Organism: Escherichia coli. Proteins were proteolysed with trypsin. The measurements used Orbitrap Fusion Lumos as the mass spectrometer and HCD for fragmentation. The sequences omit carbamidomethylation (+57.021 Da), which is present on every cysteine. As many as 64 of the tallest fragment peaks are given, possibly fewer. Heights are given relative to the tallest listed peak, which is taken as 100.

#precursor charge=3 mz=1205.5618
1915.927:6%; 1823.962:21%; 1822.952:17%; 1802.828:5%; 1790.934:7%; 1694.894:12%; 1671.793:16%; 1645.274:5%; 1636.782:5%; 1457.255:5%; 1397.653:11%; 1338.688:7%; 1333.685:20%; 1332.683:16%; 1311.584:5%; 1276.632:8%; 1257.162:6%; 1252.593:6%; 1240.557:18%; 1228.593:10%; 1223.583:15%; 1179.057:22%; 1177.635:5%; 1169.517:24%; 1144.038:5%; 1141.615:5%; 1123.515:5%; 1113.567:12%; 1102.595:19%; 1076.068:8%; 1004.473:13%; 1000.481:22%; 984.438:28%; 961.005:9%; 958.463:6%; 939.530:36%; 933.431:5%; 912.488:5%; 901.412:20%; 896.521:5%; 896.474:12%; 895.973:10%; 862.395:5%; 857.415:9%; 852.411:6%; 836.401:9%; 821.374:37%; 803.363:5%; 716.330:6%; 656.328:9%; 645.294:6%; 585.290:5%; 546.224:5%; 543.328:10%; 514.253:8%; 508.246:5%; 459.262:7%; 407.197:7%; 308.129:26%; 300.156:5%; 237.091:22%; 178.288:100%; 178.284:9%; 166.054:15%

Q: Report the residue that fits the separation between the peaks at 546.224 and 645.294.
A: The gap is 99.070, which matches valine (V), residue mass 99.068.

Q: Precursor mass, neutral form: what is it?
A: 3613.664 Da; that is (m/z − 1.00728) times 3.

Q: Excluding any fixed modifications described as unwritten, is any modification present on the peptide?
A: Yes, list oxidation on M36.

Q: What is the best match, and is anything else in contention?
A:
1. AEVMDVANAVLDGTDAVMLSAETAAGQYPSETVAAM[Oxidation], probability 0.99

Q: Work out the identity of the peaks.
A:
  166.054 y1
  237.091 y2
  300.156 b3
  308.129 y3
  407.197 y4
  508.246 y5
  514.253 internal PSETV
  546.224 b5
  585.290 internal PSETVA
  645.294 b6
  716.330 b7
  803.363 y8-H2O
  821.374 y8
  901.412 b9
  984.438 y9
  1000.481 b10
  1113.567 b11
  1169.517 y11
  1228.593 b12
  1240.557 y12
  1311.584 y13
  1671.793 b17
  1802.828 b18
  1915.927 b19

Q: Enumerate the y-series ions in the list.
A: y1, y2, y3, y4, y5, y8, y9, y11, y12 and y13.

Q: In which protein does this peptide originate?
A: Pyruvate kinase II (pykA, P21599), residues 299 to 334.

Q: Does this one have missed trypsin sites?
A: Missed sites: 0.

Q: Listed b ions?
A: b3, b5, b6, b7, b9, b10, b11, b12, b17, b18 and b19.